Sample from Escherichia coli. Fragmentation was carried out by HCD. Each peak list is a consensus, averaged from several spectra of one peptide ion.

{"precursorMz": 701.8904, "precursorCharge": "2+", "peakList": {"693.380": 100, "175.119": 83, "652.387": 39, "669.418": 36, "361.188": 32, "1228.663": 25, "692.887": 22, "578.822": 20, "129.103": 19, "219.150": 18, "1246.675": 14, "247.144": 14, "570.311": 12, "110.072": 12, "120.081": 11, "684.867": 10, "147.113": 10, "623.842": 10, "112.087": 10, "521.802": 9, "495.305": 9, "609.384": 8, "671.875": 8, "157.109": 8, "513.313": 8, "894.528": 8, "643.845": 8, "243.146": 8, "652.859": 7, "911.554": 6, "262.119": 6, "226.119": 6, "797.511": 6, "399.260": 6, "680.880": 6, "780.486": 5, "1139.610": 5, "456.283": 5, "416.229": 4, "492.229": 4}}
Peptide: VFNMNKPGALRR, secure, 99%
Calculated mass: 1401.7663 Da
Bond coverage: 6 of 11
Order not fixed by the main ion series: V1-F2, P7-R11
Fragment annotation: 175.119 y1; 669.418 y6; 797.511 y7; 399.260 y7^2; 911.554 y8; 456.283 y8^2; 521.802 y9^2; 578.822 y10^2; 247.144 b2; 361.188 b3; 492.229 b4; 1228.663 b11; 157.109 y1-H2O; 652.387 y6-NH3; 780.486 y7-NH3; 894.528 y8-NH3; 1139.610 y10-NH3; 570.311 y10-NH3^2; 643.845 y11-NH3^2; 219.150 a2; 692.887 prec-H2O^2; 693.380 prec-NH3^2; 226.119 PGA internal; 243.146 NK internal; 262.119 FN internal; 495.305 PGALR internal; 112.087 imm R-NH3; 120.081 imm F